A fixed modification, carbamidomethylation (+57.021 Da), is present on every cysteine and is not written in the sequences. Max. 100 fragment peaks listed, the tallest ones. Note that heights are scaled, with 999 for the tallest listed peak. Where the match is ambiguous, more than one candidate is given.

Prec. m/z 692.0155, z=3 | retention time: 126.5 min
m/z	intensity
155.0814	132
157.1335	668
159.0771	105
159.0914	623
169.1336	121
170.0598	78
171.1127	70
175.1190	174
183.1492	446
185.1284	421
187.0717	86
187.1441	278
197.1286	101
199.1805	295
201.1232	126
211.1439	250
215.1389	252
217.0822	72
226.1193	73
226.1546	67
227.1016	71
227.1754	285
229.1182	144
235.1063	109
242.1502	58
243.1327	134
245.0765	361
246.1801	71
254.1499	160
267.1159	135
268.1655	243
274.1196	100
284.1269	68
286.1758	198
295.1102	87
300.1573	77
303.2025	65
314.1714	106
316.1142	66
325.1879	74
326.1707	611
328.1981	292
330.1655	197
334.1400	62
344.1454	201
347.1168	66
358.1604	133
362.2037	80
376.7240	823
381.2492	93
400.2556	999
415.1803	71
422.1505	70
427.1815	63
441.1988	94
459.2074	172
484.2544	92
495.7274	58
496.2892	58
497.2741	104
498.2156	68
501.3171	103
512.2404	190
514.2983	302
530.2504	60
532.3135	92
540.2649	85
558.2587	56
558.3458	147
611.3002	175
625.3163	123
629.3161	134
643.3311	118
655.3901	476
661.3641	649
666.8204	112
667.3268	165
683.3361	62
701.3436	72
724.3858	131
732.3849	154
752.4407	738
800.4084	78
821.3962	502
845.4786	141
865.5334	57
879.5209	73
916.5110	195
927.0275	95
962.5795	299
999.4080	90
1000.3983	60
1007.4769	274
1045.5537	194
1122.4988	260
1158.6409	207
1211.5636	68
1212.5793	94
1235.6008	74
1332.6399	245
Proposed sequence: AITIDEVPLDWCFNPGVK
Reliability: confident, 99%
Alternative assignments: n/a
Modifications: only the fixed ones | Formula: C95H144N22O28S | Monoisotopic mass: 2073.0241 Da | Matched intensity: 43% | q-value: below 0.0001 | Taxon: Ruegeria pomeroyi | Observed mass: 2073.025 Da | Order taken from the database: A1-I2, I4-E6, P8-L9, V17-K18
Peaks accounted for:
mz,ion
157.1335,a2
159.0914,immonium W
185.1284,b2
246.1801,y2
254.1499,int PGV
268.1655,b3-18
286.1758,b3
303.2025,y3
326.1707,int EVP
330.1655,int TID
344.1454,int DEV
358.1604,int IDE
381.2492,b4-18
400.2556,y4
422.1505,int CFN
441.1988,int DEVP
459.2074,int TIDE
495.7274,y8-17(2+)
497.2741,y5-17
514.2983,y5
625.3163,b6-18
643.3311,b6
661.3641,y6
666.8204,y11(2+)
667.3268,y11(2+)+i
724.3858,b7-18
821.3962,y7
1007.4769,y8
1122.4988,y9
1332.6399,y11

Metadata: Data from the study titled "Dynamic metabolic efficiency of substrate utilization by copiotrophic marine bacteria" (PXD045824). The study's record names Alteromonas macleodii and Ruegeria pomeroyi DSS-3. The sample: strain: DSS-3; material: cells; medium: glucose + acetate. Digestion protease: trypsin. Acquisition instrument: Orbitrap Fusion.